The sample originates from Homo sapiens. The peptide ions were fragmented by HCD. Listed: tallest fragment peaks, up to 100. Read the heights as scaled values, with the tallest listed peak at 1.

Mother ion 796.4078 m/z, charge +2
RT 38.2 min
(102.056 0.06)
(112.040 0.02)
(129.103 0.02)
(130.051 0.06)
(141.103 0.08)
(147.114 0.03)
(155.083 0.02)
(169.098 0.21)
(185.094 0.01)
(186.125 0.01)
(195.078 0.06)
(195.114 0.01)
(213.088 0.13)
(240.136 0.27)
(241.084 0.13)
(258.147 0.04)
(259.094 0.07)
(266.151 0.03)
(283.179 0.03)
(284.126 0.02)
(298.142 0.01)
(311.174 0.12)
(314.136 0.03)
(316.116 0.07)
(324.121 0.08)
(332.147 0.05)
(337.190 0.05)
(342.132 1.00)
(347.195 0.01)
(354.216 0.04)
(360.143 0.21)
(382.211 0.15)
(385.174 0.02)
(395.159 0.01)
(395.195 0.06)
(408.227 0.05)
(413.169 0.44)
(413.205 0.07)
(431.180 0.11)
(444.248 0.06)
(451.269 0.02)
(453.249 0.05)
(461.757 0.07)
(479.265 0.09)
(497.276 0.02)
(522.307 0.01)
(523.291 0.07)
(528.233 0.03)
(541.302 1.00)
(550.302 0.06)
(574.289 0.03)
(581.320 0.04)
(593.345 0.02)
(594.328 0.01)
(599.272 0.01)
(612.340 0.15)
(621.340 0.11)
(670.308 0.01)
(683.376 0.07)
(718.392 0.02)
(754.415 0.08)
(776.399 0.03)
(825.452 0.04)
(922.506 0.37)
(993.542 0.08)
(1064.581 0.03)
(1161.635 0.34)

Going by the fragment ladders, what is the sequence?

For the precursor at m/z 796.4078 in charge state 2+, the neutral mass is 1590.801 Da.

The y series goes from the C-terminus, and its starting value is water plus a proton (19.018):
y(n) 347.195: +328.177 = a gap that this step does not resolve
y(n) 612.340: +265.145 = perhaps H + K (order unknown)
y(n) 683.376: +71.036 = A
y(n) 754.415: +71.039 = A
y(n) 825.452: +71.037 = A
y(n) 922.506: +97.054 = P
y(n) 993.542: +71.036 = A
y(n) 1064.581: +71.039 = A
y(n) 1161.635: +97.054 = P
From the last y ion up to MH+: 430.17 = a gap that this step does not resolve

b series read N-terminus first; origin at a proton (1.007):
b1 130.051: +129.044 = a gap consistent with E
b2 259.094: +129.043 = E
b3 360.143: +101.049 = T
b4 431.180: +71.037 = A
b5 528.233: +97.053 = P
b6 599.272: +71.039 = A
b7 670.308: +71.036 = A

Together the steps give [129.044 Da]ETAPAAPAAA[265.145 Da][328.177 Da], with each open stretch written as its mass.

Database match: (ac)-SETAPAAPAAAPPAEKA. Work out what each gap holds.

129.044 = (ac)-S (calculated 129.043)
265.145 = PPA (calculated 265.143)
328.177 = EKA (calculated 328.175)
Its calculated mass is 1590.789 Da, and the precursor gives 1590.801.

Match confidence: 98%
Ion assignments: a1 102.056 | b1 130.051 | internal AP-CO 141.103 | internal AP 169.098 | internal PP 195.114 | internal APA 240.136 | b2-H2O 241.084 | internal EK 258.147 | b2 259.094 | internal APP 266.151 | internal PAE 298.142 | internal APAA 311.174 | a3 332.147 | internal PAAP 337.190 | b3-H2O 342.132 | y3 347.195 | b3 360.143 | internal PPAE 395.195 | internal PAAPA 408.227 | b4-H2O 413.169 | b4 431.180 | y10++ 461.757 | internal PAAPAA 479.265 | y11++ 497.276 | internal PPAEK 523.291 | b5 528.233 | y13++ 581.320 | y6-H2O 594.328 | b6 599.272 | y6 612.340 | b7 670.308 | y7 683.376 | y8 754.415 | y9 825.452 | y10 922.506 | y11 993.542 | y12 1064.581 | y13 1161.635